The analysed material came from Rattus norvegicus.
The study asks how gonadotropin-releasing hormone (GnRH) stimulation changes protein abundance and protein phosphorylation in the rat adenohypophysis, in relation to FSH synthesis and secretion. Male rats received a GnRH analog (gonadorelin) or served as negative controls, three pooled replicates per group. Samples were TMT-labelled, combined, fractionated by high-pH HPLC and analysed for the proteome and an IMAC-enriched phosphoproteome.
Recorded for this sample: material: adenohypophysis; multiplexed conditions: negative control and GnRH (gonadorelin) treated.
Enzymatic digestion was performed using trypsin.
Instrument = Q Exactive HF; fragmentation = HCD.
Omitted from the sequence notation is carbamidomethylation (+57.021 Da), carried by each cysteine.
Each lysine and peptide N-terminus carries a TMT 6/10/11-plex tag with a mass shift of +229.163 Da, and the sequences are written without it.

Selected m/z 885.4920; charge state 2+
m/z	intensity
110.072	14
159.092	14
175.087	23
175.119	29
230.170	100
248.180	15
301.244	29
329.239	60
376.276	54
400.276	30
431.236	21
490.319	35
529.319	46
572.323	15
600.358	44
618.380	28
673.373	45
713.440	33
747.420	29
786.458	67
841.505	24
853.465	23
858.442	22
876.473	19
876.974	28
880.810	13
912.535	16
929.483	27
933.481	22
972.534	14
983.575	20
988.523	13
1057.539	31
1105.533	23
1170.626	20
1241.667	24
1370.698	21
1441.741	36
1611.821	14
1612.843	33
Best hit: VAEAIQAAVQEQQR
Est. probability: 0.99
Other candidates: n/a
Modifications: only the fixed ones
Formula: C72[13C]4H129N22[15N]O25
Theoretical neutral mass: 1768.9635 Da
Share of listed intensity explained: 56%
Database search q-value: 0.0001
Observed mass: 1768.969 Da
Marked peaks: 175.119 -> y1 +R, 431.236 -> y3 +QQ, 858.442 -> y7, 929.483 -> y8 +A, 1057.539 -> y9 +Q, 1170.626 -> y10 +I, 1241.667 -> y11 +A, 1370.698 -> y12 +E, 1441.741 -> y13 +A, 329.239 -> b1 +V, 400.276 -> b2 +A, 529.319 -> b3 +E, 600.358 -> b4 +A, 713.440 -> b5 +I, 841.505 -> b6 +Q, 912.535 -> b7 +A, 983.575 -> b8 +A, 301.244 -> a1, 876.974 -> prec-17^2+, 230.170 -> whole tag
Another precursor seems to contribute: DNLTLWTSDM(+15.99)QGDGEEQNK (3+, m/z 885.76): 376.276 -> y1, 490.319 -> y2, 572.323 -> b3, 618.380 -> y3, 673.373 -> b4, 747.420 -> y4, 786.458 -> b5, 933.481 -> y6, 972.534 -> b6, 1105.533 -> y8